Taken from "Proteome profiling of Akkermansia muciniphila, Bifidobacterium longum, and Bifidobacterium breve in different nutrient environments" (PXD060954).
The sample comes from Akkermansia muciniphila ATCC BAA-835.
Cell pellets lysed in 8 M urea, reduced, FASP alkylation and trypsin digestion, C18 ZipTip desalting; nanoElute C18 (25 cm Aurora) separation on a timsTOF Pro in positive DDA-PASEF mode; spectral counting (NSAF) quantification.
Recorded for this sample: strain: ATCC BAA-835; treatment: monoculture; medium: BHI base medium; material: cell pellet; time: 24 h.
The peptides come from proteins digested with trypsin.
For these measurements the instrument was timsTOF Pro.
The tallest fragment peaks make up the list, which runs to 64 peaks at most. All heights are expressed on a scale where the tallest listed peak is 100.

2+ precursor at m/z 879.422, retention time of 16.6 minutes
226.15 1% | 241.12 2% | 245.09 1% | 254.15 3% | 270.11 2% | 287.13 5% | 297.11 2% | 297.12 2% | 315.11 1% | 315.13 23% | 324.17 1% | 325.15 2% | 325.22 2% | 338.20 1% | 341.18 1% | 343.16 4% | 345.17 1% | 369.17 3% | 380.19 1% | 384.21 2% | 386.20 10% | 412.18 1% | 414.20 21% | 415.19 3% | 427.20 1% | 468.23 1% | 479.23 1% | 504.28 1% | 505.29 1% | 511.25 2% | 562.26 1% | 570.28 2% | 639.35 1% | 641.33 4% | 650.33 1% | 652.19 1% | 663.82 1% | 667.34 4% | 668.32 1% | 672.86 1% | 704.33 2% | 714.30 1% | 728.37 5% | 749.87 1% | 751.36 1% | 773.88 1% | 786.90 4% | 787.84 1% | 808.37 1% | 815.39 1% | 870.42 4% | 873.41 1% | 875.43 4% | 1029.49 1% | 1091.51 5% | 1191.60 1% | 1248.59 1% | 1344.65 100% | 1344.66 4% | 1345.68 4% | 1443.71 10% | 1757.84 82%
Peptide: AN[Deamidated]GAVPGVTDFSHTLDR
Reliability: 0.75
Marked peaks:
504.28 y4
641.33 y5
728.37 y6
875.43 y7
1091.51 y9
1344.65 y12
1443.71 y13
315.13 b4
414.20 b5
511.25 b6
667.34 b8
386.20 y3-NH3
663.82 y12-H2O(2+)
297.12 b4-H2O
751.36 b9-NH3
287.13 a4
639.35 a8
870.42 parent-H2O(2+)
1757.84 parent
343.16 int(N[Deamidated]GAV)